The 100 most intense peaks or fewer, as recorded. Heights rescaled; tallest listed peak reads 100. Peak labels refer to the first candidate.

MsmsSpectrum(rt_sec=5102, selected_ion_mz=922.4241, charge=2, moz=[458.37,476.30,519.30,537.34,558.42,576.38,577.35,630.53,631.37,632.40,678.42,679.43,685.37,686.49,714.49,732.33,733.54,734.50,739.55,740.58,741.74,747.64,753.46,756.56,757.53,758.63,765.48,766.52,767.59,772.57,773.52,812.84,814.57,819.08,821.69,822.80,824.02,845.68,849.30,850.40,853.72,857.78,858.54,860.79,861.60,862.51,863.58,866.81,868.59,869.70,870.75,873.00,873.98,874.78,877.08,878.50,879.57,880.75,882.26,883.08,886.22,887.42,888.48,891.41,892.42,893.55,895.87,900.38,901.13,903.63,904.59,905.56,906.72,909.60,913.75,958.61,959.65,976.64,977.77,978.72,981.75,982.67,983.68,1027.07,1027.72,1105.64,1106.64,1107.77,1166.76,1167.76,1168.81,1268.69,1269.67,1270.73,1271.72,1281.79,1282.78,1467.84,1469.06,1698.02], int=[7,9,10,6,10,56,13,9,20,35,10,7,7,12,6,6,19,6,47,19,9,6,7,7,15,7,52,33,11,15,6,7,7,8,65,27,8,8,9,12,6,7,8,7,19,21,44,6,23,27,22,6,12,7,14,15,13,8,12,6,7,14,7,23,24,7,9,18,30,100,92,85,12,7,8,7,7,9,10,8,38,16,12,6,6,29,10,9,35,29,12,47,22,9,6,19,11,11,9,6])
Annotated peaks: y5-H2O 558.42; y5 576.38; y5 M+1 577.35; b5 678.42; y6 739.55; y6 M+1 740.58; y13^2 821.69; b7 863.58; y7 868.59; p-H2O^2 913.75; b8-H2O 958.61; b8-NH3 959.65; b8 976.64; y8 981.75; y8 M+1 982.67; b9 1105.64; b9 M+1 1106.64; y10 1166.76; y10 M+1 1167.76; b10 1268.69; b10 M+1 1269.67; y11 1281.79; y11 M+1 1282.78; y12 1467.84; b14 1698.02
Proposed peptide: TTC(pam)WDGKLEYPTC(cam)AK
Match confidence: high
PTMs: propionamide on C3 and carbamidomethylation on C13 | Formula: C80H122N20O26S2 | Theoretical neutral mass: 1842.8281 Da | Backbone bonds with an ion: 9 of 14 | Residues whose order the peaks leave open: G6-K7, P11-A14

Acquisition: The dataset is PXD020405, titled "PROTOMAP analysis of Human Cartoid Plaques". The origin of the sample is Homo sapiens. Sample conditions: material: carotid atherosclerotic plaque tissue; clinical group: carotid atherosclerosis; method: SDS-PAGE in-gel tryptic digest, label-free LC-MS/MS; fraction: gel band 13. Digestion of the proteins employed trypsin. The data were collected using CID fragmentation. The fragment scans are low resolution (about ±0.5 m/z).